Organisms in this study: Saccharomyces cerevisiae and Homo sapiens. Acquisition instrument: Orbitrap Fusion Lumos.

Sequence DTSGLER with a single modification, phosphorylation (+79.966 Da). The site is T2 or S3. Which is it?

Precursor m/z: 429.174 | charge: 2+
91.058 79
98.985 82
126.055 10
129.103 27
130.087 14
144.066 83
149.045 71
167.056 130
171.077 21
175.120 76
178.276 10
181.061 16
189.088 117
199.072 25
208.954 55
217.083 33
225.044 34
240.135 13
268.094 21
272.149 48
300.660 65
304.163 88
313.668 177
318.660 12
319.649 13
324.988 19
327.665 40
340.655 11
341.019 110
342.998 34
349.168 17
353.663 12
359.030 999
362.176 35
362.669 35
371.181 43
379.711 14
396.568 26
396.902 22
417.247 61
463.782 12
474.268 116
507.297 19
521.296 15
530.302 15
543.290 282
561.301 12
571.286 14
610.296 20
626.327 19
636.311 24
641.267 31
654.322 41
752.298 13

The site that agrees with b2 at 217.083 and y5 at 641.267 is S3 and not T2. S3 is the site: DTS[+79.9663]GLER.

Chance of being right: 98%
Annotated peaks:
175.120  y1
189.088  a2
199.072  b2-H2O
217.083  b2
272.149  y5-H3PO4++
304.163  y2
417.247  y3
474.268  y4
543.290  y5-H3PO4
641.267  y5